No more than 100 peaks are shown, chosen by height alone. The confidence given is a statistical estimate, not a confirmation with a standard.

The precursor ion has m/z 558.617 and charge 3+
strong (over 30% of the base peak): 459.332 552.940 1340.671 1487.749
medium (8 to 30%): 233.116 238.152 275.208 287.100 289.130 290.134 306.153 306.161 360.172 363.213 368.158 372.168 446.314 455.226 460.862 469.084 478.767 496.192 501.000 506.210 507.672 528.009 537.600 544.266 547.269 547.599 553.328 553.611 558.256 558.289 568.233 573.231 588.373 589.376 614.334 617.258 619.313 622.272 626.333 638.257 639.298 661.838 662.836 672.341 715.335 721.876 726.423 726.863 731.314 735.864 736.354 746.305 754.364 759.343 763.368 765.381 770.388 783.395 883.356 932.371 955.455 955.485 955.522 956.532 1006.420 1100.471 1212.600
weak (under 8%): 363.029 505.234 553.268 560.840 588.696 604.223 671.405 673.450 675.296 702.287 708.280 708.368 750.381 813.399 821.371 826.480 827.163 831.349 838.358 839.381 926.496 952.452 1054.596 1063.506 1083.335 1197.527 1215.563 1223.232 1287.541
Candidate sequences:
1. WFDGNVETHEALKK (99%)
Matched intensity: 34%
Cleavages seen: 10 of 13
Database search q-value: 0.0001
Measured neutral mass: 1672.829 Da
Residues the ladder does not order: D3-G4, A11-L12
What each peak is: p-NH3+++ at 552.940 | y13 at 1487.749 | y12 at 1340.671 | y4 at 459.332 | b4 at 506.210 | y2 at 275.208 | y8 at 955.522 | b8-NH3 at 932.371 | a2 at 306.161 | y13-NH3++ at 735.864 | y12-H2O++ at 661.838 | DGN internal at 287.100 | ETH internal at 368.158 | y6++ at 363.213 | y5 at 588.373 | y7 at 826.480 | y9 at 1054.596 | b6-NH3 at 702.287 | b7-NH3 at 831.349

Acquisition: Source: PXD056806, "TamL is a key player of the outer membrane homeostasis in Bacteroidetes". organism=Flavobacterium johnsoniae. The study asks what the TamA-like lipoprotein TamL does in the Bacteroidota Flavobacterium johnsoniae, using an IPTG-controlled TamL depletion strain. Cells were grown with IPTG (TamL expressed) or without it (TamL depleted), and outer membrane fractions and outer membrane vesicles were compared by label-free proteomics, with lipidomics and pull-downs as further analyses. Sample details: medium: CYE medium. Peptides were produced with trypsin as the protease. Source instrument: timsTOF Pro.